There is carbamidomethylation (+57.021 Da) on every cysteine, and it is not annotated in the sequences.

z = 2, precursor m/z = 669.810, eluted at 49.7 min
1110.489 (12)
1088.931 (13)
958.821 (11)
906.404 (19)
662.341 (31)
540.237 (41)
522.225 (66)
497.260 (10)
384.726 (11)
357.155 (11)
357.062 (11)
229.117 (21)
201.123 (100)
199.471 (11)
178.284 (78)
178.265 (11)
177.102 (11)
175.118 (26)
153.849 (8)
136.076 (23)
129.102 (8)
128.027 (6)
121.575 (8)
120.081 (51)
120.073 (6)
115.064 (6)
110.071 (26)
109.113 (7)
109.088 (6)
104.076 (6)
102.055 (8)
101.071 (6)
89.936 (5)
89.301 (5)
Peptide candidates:
* DIGFEDGWLMR: fair
Measured neutral mass: 1337.605 Da
Fragment matches:
102.055  immonium E
120.081  immonium F
175.118  y(1)
201.123  a(2)
229.117  b(2)
662.341  y(5)
906.404  y(7)
1110.489  y(9)

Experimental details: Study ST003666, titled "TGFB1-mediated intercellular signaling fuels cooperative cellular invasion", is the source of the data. The analysed material came from Homo sapiens. Experimental condition: material: conditioned medium; strain: follower subpopulation. Proteolysis was carried out with trypsin. Precursors were fragmented using HCD; instrument: Thermo Orbitrap Fusion Lumos Tribrid.